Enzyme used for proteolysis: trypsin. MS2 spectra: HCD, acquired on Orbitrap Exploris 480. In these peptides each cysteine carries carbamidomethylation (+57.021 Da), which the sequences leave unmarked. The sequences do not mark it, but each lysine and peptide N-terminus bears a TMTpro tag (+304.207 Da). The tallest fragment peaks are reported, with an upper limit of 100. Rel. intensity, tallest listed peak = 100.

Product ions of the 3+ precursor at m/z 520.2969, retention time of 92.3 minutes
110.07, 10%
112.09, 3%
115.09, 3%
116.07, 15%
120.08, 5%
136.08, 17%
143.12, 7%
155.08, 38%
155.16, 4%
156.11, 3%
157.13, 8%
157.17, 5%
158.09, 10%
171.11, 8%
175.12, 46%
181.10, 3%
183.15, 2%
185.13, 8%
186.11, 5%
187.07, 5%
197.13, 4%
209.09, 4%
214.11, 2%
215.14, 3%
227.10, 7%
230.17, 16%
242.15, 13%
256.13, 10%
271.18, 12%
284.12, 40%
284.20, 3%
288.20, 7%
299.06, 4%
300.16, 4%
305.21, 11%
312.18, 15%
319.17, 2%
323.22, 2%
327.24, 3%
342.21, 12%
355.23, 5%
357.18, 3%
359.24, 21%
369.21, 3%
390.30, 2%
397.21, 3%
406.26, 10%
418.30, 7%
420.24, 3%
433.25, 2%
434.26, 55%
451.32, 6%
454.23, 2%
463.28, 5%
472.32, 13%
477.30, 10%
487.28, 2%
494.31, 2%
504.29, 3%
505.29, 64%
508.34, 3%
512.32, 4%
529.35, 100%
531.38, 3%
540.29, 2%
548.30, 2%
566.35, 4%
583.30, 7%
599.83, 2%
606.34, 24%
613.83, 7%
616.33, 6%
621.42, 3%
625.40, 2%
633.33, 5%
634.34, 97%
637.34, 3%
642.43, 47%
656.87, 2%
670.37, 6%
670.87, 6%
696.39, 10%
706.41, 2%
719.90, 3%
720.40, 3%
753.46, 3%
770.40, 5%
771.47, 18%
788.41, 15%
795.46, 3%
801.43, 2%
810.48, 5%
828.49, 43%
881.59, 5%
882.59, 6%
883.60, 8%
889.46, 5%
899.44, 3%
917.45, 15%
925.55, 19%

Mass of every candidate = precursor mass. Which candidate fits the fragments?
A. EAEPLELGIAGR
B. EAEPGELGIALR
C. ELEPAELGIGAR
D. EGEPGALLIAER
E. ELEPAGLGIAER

B fits best. Tally of matched b and y ions: 7 for A, 15 for B, 2 for C, 2 for D and 2 for E.

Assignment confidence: 0.99
Explained peaks: 175.12 y1, 288.20 y2, 359.24 y3, 472.32 y4, 529.35 y5, 642.43 y6, 771.47 y7, 828.49 y8, 925.55 y9, 463.28 y9 2+, 434.26 b1, 505.29 b2, 634.34 b3, 788.41 b5, 917.45 b6, 158.09 y1-NH3, 271.18 y2-NH3, 342.21 y3-NH3, 512.32 y5-NH3, 625.40 y6-NH3, 753.46 y7-H2O, 810.48 y8-H2O, 487.28 b2-H2O, 616.33 b3-H2O, 770.40 b5-H2O, 899.44 b6-H2O, 406.26 a1, 477.30 a2, 606.34 a3, 889.46 a6, 143.12 internal LG-CO, 155.08 internal PG, 157.13 internal IA-CO, 171.11 internal LG, 185.13 internal IA, 187.07 internal GE, 209.09 internal EP-H2O, 227.10 internal EP, 242.15 internal GIA, 284.12 internal EPG, 284.20 internal LGI, 300.16 internal GEL, 355.23 internal LGIA, 357.18 internal GELG, 397.21 internal PGEL, 454.23 internal PGELG, 112.09 Imm-R-NH3, 305.21 cleaved tag